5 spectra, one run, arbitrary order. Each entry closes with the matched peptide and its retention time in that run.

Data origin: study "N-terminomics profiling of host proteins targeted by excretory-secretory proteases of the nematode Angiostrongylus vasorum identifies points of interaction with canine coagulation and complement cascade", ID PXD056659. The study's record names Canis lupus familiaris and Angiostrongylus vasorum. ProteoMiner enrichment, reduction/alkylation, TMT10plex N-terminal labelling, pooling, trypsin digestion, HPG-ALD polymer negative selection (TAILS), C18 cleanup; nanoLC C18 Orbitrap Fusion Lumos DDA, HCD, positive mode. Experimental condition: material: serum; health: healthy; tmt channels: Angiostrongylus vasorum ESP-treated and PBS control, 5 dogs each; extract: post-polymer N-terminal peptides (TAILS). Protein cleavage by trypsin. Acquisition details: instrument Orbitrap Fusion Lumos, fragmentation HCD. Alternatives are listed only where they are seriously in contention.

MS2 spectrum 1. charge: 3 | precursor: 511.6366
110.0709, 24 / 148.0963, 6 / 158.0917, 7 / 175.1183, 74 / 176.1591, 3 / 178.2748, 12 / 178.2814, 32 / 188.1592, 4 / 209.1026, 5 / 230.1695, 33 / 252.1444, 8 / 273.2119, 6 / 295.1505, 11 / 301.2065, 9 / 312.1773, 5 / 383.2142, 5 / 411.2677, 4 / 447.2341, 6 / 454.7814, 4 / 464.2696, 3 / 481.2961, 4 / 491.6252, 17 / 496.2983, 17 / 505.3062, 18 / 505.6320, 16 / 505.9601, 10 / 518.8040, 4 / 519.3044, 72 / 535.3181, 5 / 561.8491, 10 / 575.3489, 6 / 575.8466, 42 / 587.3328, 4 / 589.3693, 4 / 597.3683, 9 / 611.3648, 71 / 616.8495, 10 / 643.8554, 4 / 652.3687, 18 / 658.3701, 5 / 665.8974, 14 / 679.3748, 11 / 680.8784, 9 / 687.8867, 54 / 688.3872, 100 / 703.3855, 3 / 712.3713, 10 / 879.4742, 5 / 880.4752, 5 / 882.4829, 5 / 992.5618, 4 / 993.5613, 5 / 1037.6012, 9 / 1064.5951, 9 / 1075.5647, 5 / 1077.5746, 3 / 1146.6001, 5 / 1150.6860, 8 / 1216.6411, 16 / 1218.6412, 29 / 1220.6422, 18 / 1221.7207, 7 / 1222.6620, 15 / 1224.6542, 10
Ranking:
* (tmt)-AYK(tmt)SEIAHR, very strong, 99%
Annotation:
110.0709, 24 [imm. H] / 148.0963, 6 [?] / 158.0917, 7 [y1-NH3] / 175.1183, 74 [y1] / 176.1591, 3 [?] / 178.2748, 12 [?] / 178.2814, 32 [?] / 188.1592, 4 [?] / 209.1026, 5 [int. AH] / 230.1695, 33 [whole tag] / 252.1444, 8 [?] / 273.2119, 6 [a1] / 295.1505, 11 [y2-NH3] / 301.2065, 9 [b1] / 312.1773, 5 [y2] / 383.2142, 5 [y3] / 411.2677, 4 [b3²⁺] / 447.2341, 6 [?] / 454.7814, 4 [b4²⁺] / 464.2696, 3 [b2] / 481.2961, 4 [?] / 491.6252, 17 [?] / 496.2983, 17 [y4] / 505.3062, 18 [?] / 505.6320, 16 [parent-H2O³⁺] / 505.9601, 10 [parent-NH3³⁺] / 518.8040, 4 [?] / 519.3044, 72 [b5²⁺] / 535.3181, 5 [y7²⁺] / 561.8491, 10 [?] / 575.3489, 6 [?] / 575.8466, 42 [b6²⁺] / 587.3328, 4 [?] / 589.3693, 4 [?] / 597.3683, 9 [?] / 611.3648, 71 [b7²⁺] / 616.8495, 10 [y8²⁺] / 643.8554, 4 [?] / 652.3687, 18 [?] / 658.3701, 5 [?] / 665.8974, 14 [?] / 679.3748, 11 [?] / 680.8784, 9 [?] / 687.8867, 54 [?] / 688.3872, 100 [?] / 703.3855, 3 [?] / 712.3713, 10 [y6] / 879.4742, 5 [?] / 880.4752, 5 [?] / 882.4829, 5 [?] / 992.5618, 4 [?] / 993.5613, 5 [?] / 1037.6012, 9 [b5] / 1064.5951, 9 [?] / 1075.5647, 5 [?] / 1077.5746, 3 [?] / 1146.6001, 5 [?] / 1150.6860, 8 [b6] / 1216.6411, 16 [?] / 1218.6412, 29 [?] / 1220.6422, 18 [?] / 1221.7207, 7 [b7] / 1222.6620, 15 [?] / 1224.6542, 10 [?]
RT (min): 36.9

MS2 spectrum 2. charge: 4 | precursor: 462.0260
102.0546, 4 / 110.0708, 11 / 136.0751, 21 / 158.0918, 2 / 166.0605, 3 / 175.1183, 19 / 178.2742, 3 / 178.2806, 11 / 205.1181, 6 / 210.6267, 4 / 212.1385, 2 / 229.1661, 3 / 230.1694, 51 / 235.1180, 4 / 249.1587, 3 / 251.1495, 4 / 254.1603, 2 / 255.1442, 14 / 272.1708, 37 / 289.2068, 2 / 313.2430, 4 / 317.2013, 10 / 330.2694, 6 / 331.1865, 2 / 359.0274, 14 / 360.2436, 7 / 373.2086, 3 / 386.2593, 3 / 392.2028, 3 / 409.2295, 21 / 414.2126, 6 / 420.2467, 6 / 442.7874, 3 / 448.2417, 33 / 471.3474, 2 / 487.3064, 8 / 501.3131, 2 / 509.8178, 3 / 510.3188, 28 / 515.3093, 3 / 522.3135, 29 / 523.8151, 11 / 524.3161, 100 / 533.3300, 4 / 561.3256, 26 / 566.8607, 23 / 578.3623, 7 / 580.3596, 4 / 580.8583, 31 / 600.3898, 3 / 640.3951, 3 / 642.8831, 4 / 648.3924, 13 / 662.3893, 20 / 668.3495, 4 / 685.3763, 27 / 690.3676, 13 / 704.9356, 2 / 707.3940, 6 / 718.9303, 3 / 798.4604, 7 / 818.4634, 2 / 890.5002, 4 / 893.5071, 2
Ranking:
* (tmt)-SMLEK(tmt)IYIHPR, very strong, 99%
Annotation:
102.0546, 4 [imm. E] / 110.0708, 11 [imm. H] / 136.0751, 21 [imm. Y] / 158.0918, 2 [y1-NH3] / 166.0605, 3 [?] / 175.1183, 19 [y1] / 178.2742, 3 [?] / 178.2806, 11 [?] / 205.1181, 6 [y3²⁺] / 210.6267, 4 [?] / 212.1385, 2 [?] / 229.1661, 3 [?] / 230.1694, 51 [whole tag] / 235.1180, 4 [int. HP] / 249.1587, 3 [?] / 251.1495, 4 [int. IH] / 254.1603, 2 [y2-H2O] / 255.1442, 14 [y2-NH3] / 272.1708, 37 [y2] / 289.2068, 2 [a1] / 313.2430, 4 [?] / 317.2013, 10 [b1] / 330.2694, 6 [?] / 331.1865, 2 [?] / 359.0274, 14 [?] / 360.2436, 7 [?] / 373.2086, 3 [?] / 386.2593, 3 [?] / 392.2028, 3 [y3-NH3] / 409.2295, 21 [y3] / 414.2126, 6 [int. YIH] / 420.2467, 6 [a2] / 442.7874, 3 [?] / 448.2417, 33 [b2] / 471.3474, 2 [int. K(tmt)I] / 487.3064, 8 [int. EK(tmt)] / 501.3131, 2 [?] / 509.8178, 3 [?] / 510.3188, 28 [?] / 515.3093, 3 [b5-H2O²⁺] / 522.3135, 29 [y4] / 523.8151, 11 [?] / 524.3161, 100 [b5²⁺] / 533.3300, 4 [a3] / 561.3256, 26 [b3] / 566.8607, 23 [?] / 578.3623, 7 [y7²⁺] / 580.3596, 4 [?] / 580.8583, 31 [b6²⁺] / 600.3898, 3 [int. LEK(tmt)] / 640.3951, 3 [?] / 642.8831, 4 [y8²⁺] / 648.3924, 13 [?] / 662.3893, 20 [b7²⁺] / 668.3495, 4 [y5-NH3] / 685.3763, 27 [y5] / 690.3676, 13 [b4] / 704.9356, 2 [?] / 707.3940, 6 [?] / 718.9303, 3 [b8²⁺] / 798.4604, 7 [y6] / 818.4634, 2 [?] / 890.5002, 4 [?] / 893.5071, 2 [?]
RT (min): 75.3

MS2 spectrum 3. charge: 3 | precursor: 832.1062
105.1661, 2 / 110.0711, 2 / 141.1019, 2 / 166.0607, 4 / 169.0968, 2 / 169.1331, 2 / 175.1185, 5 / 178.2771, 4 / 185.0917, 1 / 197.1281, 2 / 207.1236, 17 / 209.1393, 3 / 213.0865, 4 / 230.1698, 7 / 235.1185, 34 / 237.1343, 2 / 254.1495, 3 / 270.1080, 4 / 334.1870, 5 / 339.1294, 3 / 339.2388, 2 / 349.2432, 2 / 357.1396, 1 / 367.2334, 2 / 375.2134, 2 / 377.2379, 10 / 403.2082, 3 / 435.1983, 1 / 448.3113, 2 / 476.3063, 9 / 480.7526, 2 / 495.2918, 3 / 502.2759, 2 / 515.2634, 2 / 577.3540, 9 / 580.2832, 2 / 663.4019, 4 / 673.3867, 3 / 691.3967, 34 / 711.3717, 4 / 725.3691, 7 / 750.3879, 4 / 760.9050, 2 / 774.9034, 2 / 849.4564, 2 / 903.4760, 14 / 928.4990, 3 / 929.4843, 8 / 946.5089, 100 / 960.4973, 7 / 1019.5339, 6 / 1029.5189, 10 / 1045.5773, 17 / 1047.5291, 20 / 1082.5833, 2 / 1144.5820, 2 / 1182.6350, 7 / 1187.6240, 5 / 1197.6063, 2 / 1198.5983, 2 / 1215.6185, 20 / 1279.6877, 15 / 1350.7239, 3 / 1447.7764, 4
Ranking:
* (tmt)-FVTNPDGSPAPHVPVGIQNYR, very strong, 99%
Annotation:
105.1661, 2 [?] / 110.0711, 2 [imm. H] / 141.1019, 2 [int. PA-CO] / 166.0607, 4 [?] / 169.0968, 2 [int. PA] / 169.1331, 2 [int. VP-CO] / 175.1185, 5 [y1] / 178.2771, 4 [?] / 185.0917, 1 [int. SP] / 197.1281, 2 [int. VP] / 207.1236, 17 [int. PH-CO] / 209.1393, 3 [int. HV-CO] / 213.0865, 4 [int. PD] / 230.1698, 7 [whole tag] / 235.1185, 34 [int. PH] / 237.1343, 2 [int. HV] / 254.1495, 3 [int. PVG] / 270.1080, 4 [int. PDG] / 334.1870, 5 [int. PHV] / 339.1294, 3 [?] / 339.2388, 2 [?] / 349.2432, 2 [a1] / 357.1396, 1 [int. PDGS] / 367.2334, 2 [int. PVGI] / 375.2134, 2 [?] / 377.2379, 10 [b1] / 403.2082, 3 [int. PAPH] / 435.1983, 1 [y3-NH3] / 448.3113, 2 [a2] / 476.3063, 9 [b2] / 480.7526, 2 [?] / 495.2918, 3 [int. PVGIQ] / 502.2759, 2 [int. PAPHV] / 515.2634, 2 [?] / 577.3540, 9 [b3] / 580.2832, 2 [y4] / 663.4019, 4 [a4] / 673.3867, 3 [b4-H2O] / 691.3967, 34 [b4] / 711.3717, 4 [?] / 725.3691, 7 [b12²⁺] / 750.3879, 4 [y6] / 760.9050, 2 [?] / 774.9034, 2 [b13²⁺] / 849.4564, 2 [y7] / 903.4760, 14 [b6] / 928.4990, 3 [?] / 929.4843, 8 [y8-NH3] / 946.5089, 100 [y8] / 960.4973, 7 [b7] / 1019.5339, 6 [a8] / 1029.5189, 10 [b8-H2O] / 1045.5773, 17 [y9] / 1047.5291, 20 [b8] / 1082.5833, 2 [?] / 1144.5820, 2 [b9] / 1182.6350, 7 [y10] / 1187.6240, 5 [a10] / 1197.6063, 2 [b10-H2O] / 1198.5983, 2 [b10-NH3] / 1215.6185, 20 [b10] / 1279.6877, 15 [y11] / 1350.7239, 3 [y12] / 1447.7764, 4 [y13]
RT (min): 78.5

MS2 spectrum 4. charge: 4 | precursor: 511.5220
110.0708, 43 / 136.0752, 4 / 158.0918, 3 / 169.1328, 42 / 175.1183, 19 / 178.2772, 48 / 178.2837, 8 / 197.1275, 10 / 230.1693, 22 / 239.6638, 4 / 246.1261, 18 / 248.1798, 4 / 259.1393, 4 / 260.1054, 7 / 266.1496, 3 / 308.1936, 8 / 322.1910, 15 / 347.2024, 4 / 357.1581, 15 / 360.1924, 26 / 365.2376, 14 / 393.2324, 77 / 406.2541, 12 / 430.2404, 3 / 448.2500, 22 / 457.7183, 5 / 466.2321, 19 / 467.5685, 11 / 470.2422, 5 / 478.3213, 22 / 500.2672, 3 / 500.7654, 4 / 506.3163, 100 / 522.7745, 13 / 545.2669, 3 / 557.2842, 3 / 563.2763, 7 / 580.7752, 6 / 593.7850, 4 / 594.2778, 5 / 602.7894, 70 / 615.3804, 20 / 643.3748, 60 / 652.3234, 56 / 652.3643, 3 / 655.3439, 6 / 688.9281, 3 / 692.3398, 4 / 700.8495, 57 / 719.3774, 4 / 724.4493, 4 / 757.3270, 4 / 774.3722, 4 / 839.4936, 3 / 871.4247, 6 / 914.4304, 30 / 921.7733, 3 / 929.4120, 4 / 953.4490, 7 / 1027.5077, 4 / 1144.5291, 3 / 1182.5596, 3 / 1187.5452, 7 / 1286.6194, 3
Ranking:
* (tmt)-YIHPVC(cam)LPDRDTATR, very strong, 99%
Annotation:
110.0708, 43 [imm. H] / 136.0752, 4 [imm. Y] / 158.0918, 3 [y1-NH3] / 169.1328, 42 [int. PV-CO] / 175.1183, 19 [y1] / 178.2772, 48 [?] / 178.2837, 8 [?] / 197.1275, 10 [int. PV] / 230.1693, 22 [whole tag] / 239.6638, 4 [?] / 246.1261, 18 [?] / 248.1798, 4 [?] / 259.1393, 4 [y2-NH3] / 260.1054, 7 [int. VC(cam)] / 266.1496, 3 [?] / 308.1936, 8 [?] / 322.1910, 15 [b3²⁺] / 347.2024, 4 [y3] / 357.1581, 15 [int. PVC(cam)] / 360.1924, 26 [y6²⁺] / 365.2376, 14 [a1] / 393.2324, 77 [b1] / 406.2541, 12 [?] / 430.2404, 3 [y4-H2O] / 448.2500, 22 [y4] / 457.7183, 5 [y8-NH3²⁺] / 466.2321, 19 [y8²⁺] / 467.5685, 11 [y12³⁺] / 470.2422, 5 [int. PVC(cam)L] / 478.3213, 22 [a2] / 500.2672, 3 [b6²⁺] / 500.7654, 4 [?] / 506.3163, 100 [b2] / 522.7745, 13 [y9²⁺] / 545.2669, 3 [y5-H2O] / 557.2842, 3 [?] / 563.2763, 7 [y5] / 580.7752, 6 [?] / 593.7850, 4 [y10-H2O²⁺] / 594.2778, 5 [y10-NH3²⁺] / 602.7894, 70 [y10²⁺] / 615.3804, 20 [a3] / 643.3748, 60 [b3] / 652.3234, 56 [y11²⁺] / 652.3643, 3 [?] / 655.3439, 6 [?] / 688.9281, 3 [?] / 692.3398, 4 [y12-NH3²⁺] / 700.8495, 57 [y12²⁺] / 719.3774, 4 [y6] / 724.4493, 4 [?] / 757.3270, 4 [?] / 774.3722, 4 [?] / 839.4936, 3 [b5] / 871.4247, 6 [?] / 914.4304, 30 [y8-NH3] / 921.7733, 3 [?] / 929.4120, 4 [?] / 953.4490, 7 [?] / 1027.5077, 4 [y9-NH3] / 1144.5291, 3 [?] / 1182.5596, 3 [?] / 1187.5452, 7 [y10-NH3] / 1286.6194, 3 [y11-NH3]
RT (min): 58.9

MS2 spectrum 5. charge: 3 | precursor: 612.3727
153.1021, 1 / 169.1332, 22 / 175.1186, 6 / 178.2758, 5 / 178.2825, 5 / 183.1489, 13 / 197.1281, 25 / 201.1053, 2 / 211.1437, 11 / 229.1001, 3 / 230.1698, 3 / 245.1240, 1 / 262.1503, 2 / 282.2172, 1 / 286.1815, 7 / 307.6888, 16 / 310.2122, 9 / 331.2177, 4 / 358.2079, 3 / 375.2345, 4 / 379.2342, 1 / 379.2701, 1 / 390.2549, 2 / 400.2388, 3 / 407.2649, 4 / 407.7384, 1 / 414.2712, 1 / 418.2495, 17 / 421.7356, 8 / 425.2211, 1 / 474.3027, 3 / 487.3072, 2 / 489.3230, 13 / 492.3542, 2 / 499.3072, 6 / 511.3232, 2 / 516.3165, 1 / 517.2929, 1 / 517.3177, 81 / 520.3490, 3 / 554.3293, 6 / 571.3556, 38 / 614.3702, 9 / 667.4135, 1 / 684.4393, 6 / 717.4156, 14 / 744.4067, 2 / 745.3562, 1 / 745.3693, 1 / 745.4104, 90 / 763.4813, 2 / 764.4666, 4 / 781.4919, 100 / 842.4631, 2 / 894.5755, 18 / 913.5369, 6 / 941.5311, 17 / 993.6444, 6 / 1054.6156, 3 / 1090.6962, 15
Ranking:
* (tmt)-TSVPMPVLPLPVLSR, very strong, 99%
Annotation:
153.1021, 1 [?] / 169.1332, 22 [int. VP-CO] / 175.1186, 6 [y1] / 178.2758, 5 [?] / 178.2825, 5 [?] / 183.1489, 13 [int. LP-CO] / 197.1281, 25 [int. VP] / 201.1053, 2 [int. PM-CO] / 211.1437, 11 [int. LP] / 229.1001, 3 [int. PM] / 230.1698, 3 [whole tag] / 245.1240, 1 [y2-NH3] / 262.1503, 2 [y2] / 282.2172, 1 [?] / 286.1815, 7 [y5²⁺] / 307.6888, 16 [?] / 310.2122, 9 [int. PVL] / 331.2177, 4 [b1] / 358.2079, 3 [y3-NH3] / 375.2345, 4 [y3] / 379.2342, 1 [?] / 379.2701, 1 [?] / 390.2549, 2 [a2] / 400.2388, 3 [b2-H2O] / 407.2649, 4 [int. PVLP] / 407.7384, 1 [?] / 414.2712, 1 [?] / 418.2495, 17 [b2] / 421.7356, 8 [?] / 425.2211, 1 [int. VPMP] / 474.3027, 3 [y4] / 487.3072, 2 [?] / 489.3230, 13 [a3] / 492.3542, 2 [?] / 499.3072, 6 [b3-H2O] / 511.3232, 2 [?] / 516.3165, 1 [?] / 517.2929, 1 [?] / 517.3177, 81 [b3] / 520.3490, 3 [int. PVLPL] / 554.3293, 6 [y5-NH3] / 571.3556, 38 [y5] / 614.3702, 9 [b4] / 667.4135, 1 [y6-NH3] / 684.4393, 6 [y6] / 717.4156, 14 [a5] / 744.4067, 2 [?] / 745.3562, 1 [?] / 745.3693, 1 [?] / 745.4104, 90 [b5] / 763.4813, 2 [y7-H2O] / 764.4666, 4 [y7-NH3] / 781.4919, 100 [y7] / 842.4631, 2 [b6] / 894.5755, 18 [y8] / 913.5369, 6 [a7] / 941.5311, 17 [b7] / 993.6444, 6 [y9] / 1054.6156, 3 [b8] / 1090.6962, 15 [y10]
RT (min): 121.6